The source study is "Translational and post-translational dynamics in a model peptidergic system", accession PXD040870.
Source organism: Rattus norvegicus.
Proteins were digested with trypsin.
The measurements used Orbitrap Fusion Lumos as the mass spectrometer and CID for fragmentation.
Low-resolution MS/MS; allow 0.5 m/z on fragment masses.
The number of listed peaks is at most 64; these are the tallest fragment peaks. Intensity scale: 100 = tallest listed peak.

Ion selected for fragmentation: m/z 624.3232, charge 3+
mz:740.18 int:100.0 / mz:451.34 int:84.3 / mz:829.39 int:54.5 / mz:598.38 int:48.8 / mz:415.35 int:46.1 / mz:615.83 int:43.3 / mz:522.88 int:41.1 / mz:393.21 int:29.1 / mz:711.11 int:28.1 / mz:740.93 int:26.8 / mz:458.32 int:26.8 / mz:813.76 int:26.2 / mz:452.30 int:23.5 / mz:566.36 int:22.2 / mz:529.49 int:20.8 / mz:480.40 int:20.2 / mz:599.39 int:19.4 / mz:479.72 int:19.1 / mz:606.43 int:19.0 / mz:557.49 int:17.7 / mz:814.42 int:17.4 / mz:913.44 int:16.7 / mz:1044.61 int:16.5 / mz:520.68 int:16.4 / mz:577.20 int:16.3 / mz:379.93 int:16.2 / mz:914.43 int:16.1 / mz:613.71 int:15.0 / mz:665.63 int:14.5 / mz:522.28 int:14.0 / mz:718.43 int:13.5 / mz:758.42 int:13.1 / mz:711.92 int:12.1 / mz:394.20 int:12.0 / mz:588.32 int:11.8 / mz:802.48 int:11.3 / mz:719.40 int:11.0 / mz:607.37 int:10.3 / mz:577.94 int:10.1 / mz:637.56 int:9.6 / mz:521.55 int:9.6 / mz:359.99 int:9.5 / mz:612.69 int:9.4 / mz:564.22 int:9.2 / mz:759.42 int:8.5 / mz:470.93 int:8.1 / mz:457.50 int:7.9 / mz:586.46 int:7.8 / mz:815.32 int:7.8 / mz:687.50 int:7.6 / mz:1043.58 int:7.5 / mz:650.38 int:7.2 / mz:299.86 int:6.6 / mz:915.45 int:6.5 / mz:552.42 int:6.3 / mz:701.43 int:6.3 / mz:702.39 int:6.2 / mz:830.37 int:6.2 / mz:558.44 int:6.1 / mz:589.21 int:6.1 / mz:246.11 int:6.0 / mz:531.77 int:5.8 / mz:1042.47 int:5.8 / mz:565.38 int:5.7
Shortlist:
- NMFPPNLVEAC[+57.0215]FK[+304.2071], almost certain, 99%
PTMs: carbamidomethylation on C11 and a TMTpro tag on K13 | Chemical formula: C79[13C]7H132N18[15N]2O22S2 | Calculated mass: 1869.9442 Da | Backbone bonds with an ion: 9 of 12 | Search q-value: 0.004
Peak labels:
246.11	b2
299.86	y2 2+
379.93	y3 2+
393.21	b3
415.35	y4 2+
451.34	y1
452.30	y1 isotope
457.50	b8 2+
479.72	y5 2+
529.49	y6 2+
557.49	b10 2+
598.38	y2
599.39	y2 isotope
637.56	b11 2+
701.43	b6
711.11	b12 2+
740.18	y10 2+
758.42	y3
813.76	y11 2+
814.42	b7
815.32	b7 isotope
829.39	y4
830.37	y4 isotope
913.44	b8
1042.47	b9